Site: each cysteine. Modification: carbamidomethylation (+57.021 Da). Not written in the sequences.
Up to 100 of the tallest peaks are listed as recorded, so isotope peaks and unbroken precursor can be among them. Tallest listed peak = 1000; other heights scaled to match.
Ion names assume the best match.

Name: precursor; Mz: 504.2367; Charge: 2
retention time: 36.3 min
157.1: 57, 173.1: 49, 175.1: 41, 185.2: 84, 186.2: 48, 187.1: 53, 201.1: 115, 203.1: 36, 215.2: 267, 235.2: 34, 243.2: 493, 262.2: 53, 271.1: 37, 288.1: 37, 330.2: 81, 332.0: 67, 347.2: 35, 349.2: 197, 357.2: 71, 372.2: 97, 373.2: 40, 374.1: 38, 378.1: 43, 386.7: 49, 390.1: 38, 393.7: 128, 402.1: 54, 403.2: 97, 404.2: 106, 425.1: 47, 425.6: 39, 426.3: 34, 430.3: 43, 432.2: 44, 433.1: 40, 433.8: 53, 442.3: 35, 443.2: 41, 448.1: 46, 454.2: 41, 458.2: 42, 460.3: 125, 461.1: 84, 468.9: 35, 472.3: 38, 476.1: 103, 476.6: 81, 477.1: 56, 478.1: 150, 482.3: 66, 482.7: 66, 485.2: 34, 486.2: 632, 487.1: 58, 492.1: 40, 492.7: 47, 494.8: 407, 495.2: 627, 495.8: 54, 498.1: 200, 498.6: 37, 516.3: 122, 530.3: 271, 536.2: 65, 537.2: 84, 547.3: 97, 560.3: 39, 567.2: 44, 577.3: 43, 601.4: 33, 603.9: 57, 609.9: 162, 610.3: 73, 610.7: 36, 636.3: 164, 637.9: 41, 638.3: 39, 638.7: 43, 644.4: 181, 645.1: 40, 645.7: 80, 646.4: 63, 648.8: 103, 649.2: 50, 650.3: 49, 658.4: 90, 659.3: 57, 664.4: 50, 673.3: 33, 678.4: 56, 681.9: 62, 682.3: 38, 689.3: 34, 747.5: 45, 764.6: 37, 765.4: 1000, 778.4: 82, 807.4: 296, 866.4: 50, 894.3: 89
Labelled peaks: y2 +DK at 262.2; y3 +S at 349.2; y6 +MGV at 636.3; y7 +E at 765.4; y8 +E at 894.3; b2 +LE at 243.2; b3 +E at 372.2; b5 +MG at 560.3; y4-H2O at 430.3; b4-H2O at 485.2; a2 at 215.2; p-H2O++ at 495.2
Putative peptide: LEEMGVSDK, 0.99
PTMs: none; Matched intensity: 31%; Cleavages seen: 6 of 8; Observed mass: 1006.459 Da; Stretches of unproven order: M4-G5, D8-K9

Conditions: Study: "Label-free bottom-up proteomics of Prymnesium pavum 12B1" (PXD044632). Sample from Prymnesium parvum. Protease: trypsin. Data were collected with CID fragmentation on Orbitrap Fusion. Expect fragment mass errors of up to 0.5 m/z.